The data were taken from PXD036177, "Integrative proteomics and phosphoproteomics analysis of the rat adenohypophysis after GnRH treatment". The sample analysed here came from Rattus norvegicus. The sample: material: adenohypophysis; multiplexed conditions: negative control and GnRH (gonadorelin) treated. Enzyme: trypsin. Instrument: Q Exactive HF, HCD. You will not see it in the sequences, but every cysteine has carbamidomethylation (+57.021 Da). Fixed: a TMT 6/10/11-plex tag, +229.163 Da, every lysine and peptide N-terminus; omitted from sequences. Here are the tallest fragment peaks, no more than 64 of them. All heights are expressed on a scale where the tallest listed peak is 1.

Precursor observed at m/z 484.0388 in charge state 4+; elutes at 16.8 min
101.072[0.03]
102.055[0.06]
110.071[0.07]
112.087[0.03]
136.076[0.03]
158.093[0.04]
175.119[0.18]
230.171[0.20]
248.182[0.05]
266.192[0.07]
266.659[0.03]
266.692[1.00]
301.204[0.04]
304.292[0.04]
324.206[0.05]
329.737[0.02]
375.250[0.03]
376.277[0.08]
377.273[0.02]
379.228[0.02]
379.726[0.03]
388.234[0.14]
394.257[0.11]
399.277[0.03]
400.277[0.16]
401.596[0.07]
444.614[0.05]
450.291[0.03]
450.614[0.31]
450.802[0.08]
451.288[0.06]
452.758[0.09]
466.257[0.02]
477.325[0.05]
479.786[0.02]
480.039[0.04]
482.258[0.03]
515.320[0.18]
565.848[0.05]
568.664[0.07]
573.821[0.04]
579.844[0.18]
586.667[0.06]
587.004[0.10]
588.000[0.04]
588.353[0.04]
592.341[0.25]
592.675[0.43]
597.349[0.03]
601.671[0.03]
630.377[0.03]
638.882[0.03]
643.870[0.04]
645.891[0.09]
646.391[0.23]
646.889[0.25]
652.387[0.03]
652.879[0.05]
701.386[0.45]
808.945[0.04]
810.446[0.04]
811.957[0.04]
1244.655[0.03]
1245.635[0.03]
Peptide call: AKEIEEQN(deam)KR
Conf.: high, 99%
Mods: deamidation on N8 | Precursor mass error: +0.6 ppm | Matched intensity: 49% | Bonds covered: 9 of 9 | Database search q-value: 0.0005 | Order not shown by the fragments: none
Peaks accounted for: 101.072 -> imm. Q | 102.055 -> imm. E | 112.087 -> imm. R-NH3 | 158.093 -> y1-NH3 | 175.119 -> y1 | 230.171 -> tag ion | 266.692 -> y2²⁺ | 301.204 -> b1 | 324.206 -> y3²⁺ | 329.737 -> b2²⁺ | 379.726 -> y4-NH3²⁺ | 388.234 -> y4²⁺ | 394.257 -> b3²⁺ | 450.802 -> b4²⁺ | 452.758 -> y5²⁺ | 479.786 -> precursor-NH3⁴⁺ | 480.039 -> precursor-NH3⁴⁺ iso1 | 515.320 -> b5²⁺ | 573.821 -> y7²⁺ | 579.844 -> b6²⁺ | 630.377 -> y3-NH3 | 643.870 -> b7²⁺ | 701.386 -> b8²⁺